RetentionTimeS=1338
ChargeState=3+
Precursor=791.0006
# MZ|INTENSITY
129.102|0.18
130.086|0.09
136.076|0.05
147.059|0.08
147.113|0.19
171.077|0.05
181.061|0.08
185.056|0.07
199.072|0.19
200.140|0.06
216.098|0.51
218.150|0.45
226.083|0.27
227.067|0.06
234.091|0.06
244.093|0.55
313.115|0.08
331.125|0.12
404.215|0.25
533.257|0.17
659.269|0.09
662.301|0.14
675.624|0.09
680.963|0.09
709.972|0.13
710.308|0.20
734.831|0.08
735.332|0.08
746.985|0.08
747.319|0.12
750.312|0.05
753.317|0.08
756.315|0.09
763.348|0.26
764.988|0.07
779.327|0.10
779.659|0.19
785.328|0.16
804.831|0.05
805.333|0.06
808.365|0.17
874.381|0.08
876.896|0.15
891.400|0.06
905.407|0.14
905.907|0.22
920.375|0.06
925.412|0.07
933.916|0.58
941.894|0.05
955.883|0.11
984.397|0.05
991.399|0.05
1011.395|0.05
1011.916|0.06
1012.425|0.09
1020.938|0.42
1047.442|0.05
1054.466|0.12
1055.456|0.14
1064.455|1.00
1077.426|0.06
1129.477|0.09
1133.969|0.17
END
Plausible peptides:
- NESC[Propionamide]GGHFREEYQTEEGEAK: probable
Mods: propionamide on C4
Backbone bonds with an ion: 15 of 19
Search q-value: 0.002
Observed mass: 2369.980 Da
Order not fixed by the main ion series: N1-E2, R9-E11, G17-E18
Peaks accounted for: 147.113 = y1 | 218.150 = y2 | 404.215 = y4 | 533.257 = y5 | 662.301 = y6 | 763.348 = y7 | 891.400 = y8 | 1054.466 = y9 | 734.831 = y12++ | 808.365 = y13++ | 876.896 = y14++ | 905.407 = y15++ | 933.916 = y16++ | 1020.938 = y17++ | 680.963 = y17+++ | 1064.455 = y18++ | 709.972 = y18+++ | 244.093 = b2 | 331.125 = b3 | 659.269 = b11++ | 804.831 = b13++ | 984.397 = b16++ | 1077.426 = b18++ | 129.102 = y1-H2O | 130.086 = y1-NH3 | 200.140 = y2-H2O | 874.381 = y8-NH3 | 925.412 = y16-NH3++ | 1012.425 = y17-NH3++ | 1055.456 = y18-H2O++ | 226.083 = b2-H2O | 227.067 = b2-NH3 | 313.115 = b3-H2O | 216.098 = a2 | 785.328 = precursor-NH3+++ | 136.076 = imm(Y) | 710.308 = y18+++ isotope | 735.332 = y12++ isotope | 805.333 = b13++ isotope | 905.907 = y15++ isotope

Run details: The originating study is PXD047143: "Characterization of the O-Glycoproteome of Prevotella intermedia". Organism(s): Prevotella intermedia ATCC 25611 = DSM 20706. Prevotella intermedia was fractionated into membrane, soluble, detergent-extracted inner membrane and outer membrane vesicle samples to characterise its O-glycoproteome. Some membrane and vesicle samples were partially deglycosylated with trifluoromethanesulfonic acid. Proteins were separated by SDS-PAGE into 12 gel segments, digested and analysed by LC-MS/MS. Sample conditions: strain: ATCC 25611. The digest was prepared with trypsin. The data come from Orbitrap Fusion Lumos.